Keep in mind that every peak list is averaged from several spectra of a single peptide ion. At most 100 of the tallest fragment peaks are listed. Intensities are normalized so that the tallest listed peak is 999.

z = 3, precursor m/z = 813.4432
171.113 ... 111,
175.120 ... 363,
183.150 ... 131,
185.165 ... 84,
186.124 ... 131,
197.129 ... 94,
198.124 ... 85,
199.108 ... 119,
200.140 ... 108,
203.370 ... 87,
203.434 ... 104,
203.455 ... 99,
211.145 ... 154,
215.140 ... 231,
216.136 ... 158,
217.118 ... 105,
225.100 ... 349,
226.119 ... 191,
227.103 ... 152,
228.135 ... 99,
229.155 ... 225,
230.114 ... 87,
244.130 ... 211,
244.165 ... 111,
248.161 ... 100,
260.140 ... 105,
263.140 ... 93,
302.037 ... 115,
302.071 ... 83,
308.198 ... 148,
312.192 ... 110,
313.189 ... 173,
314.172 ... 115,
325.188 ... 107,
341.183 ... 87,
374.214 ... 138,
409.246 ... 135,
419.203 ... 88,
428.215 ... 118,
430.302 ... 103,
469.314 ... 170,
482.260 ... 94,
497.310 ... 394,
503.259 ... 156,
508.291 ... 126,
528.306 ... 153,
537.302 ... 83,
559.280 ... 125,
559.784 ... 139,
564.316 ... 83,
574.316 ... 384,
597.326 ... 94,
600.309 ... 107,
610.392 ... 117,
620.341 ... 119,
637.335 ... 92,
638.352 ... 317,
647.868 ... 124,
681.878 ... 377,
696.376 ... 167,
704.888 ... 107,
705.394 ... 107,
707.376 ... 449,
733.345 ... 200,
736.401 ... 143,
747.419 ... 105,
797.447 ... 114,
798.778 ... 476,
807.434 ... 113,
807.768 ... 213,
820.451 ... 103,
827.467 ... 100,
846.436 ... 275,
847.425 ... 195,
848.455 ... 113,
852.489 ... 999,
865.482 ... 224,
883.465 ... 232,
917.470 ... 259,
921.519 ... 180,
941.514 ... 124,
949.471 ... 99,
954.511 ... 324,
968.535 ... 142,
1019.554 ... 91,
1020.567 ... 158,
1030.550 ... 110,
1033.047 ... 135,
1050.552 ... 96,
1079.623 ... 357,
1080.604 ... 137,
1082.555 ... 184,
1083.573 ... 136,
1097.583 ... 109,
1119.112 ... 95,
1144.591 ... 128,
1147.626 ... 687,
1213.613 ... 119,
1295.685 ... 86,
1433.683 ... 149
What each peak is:
175.120 y1 +R
374.214 y3 +QA
503.259 y4 +E
733.345 y6 +TE
846.436 y7 +L
917.470 y8 +A
1030.550 y9 +L
1144.591 y10 +N
941.514 y16++
1019.554 y17++ +R
647.868 b10++
704.888 b11++ +N
968.535 b16++
1033.047 b17++ +E
921.519 b7-H2O
260.140 a2
807.434 parent-H2O+++
807.768 parent-NH3+++
705.394 b11++ iso1
Suggested sequence: TWLRRPELLENLALTEEQAR
Confidence in the match: secure, 98%
Modified residues: none; Molecular formula: C107H176N32O33; Intensity explained: 18%; Residues whose order the peaks leave open: T1-L3, R5-E10, T15-E16, Q18-A19

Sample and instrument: The sample under study is from Escherichia coli. Acquired with HCD fragmentation.